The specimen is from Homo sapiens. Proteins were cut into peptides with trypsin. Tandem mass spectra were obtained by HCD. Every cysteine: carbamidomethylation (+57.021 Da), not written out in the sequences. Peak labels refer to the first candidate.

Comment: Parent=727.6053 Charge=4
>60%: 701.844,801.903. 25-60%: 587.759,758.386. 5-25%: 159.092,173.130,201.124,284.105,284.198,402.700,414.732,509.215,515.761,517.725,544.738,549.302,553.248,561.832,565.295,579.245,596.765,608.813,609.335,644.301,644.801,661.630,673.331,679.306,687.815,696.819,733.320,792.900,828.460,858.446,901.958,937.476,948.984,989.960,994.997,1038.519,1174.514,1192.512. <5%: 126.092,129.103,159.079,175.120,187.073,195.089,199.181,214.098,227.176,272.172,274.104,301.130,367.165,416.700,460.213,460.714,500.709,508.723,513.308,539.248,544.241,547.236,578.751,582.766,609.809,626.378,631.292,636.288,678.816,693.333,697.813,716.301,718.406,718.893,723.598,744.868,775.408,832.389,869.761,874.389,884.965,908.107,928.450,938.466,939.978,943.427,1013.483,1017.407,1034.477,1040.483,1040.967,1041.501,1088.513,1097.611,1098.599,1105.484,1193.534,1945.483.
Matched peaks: 175.120 y1 +R, 272.172 y2 +P, 626.378 y5 +PTR, 828.460 y7 +MA, 414.732 y7++, 515.761 y9++ +SD, 565.295 y10++ +V, 608.813 y11++ +S, 673.331 y12++ +E, 701.844 y13++ +G, 758.386 y14++ +L, 801.903 y15++ +S, 858.446 y16++ +I, 901.958 y17++ +S, 937.476 y18++ +A, 994.997 y19++ +D, 1038.519 y20++ +S, 869.761 y25+++, 301.130 b2 +WN, 539.248 b4 +TH, 733.320 b6 +GH, 367.165 b6++, 832.389 b7 +V, 416.700 b7++, 460.213 b8++ +S, 517.725 b9++ +D, 1105.484 b10 +A, 553.248 b10++, 1192.512 b11 +S, 596.765 b11++, 696.819 b13++ +IS, 1040.483 b20++, 1013.483 y9-NH3, 693.333 y13-NH3++, 792.900 y15-H2O++, 284.105 b2-NH3, 716.301 b6-NH3, 1017.407 b9-NH3, 508.723 b9-H2O++, 509.215 b9-NH3++, 544.241 b10-H2O++, 544.738 b10-NH3++, 1174.514 b11-H2O, 587.759 b11-H2O++, 644.301 b12-H2O++, 644.801 b12-NH3++, 687.815 b13-H2O++, 173.130 SI-CO internal, 187.073 DA internal, 195.089 HG internal, 201.124 SI internal, 274.104 SDA internal, 159.092 immonium W
Likeliest peptide: WNTHGHVSDASISLGESVSDMAPTRPR - 99%
Formula: C122H191N39O42S
Calculated monoisotopic mass: 2906.3730 Da
Precursor mass error: +6.6 ppm
Matched intensity: 78%
Bonds covered: 19 of 26
From protein: Gamma-tubulin complex component 6 (TUBGCP6, Q96RT7)
Location: 1185-1211
Order not fixed by the main ion series: W1-N2, T3-H4, G5-H6, S19-D20, M21-A22, P23-R25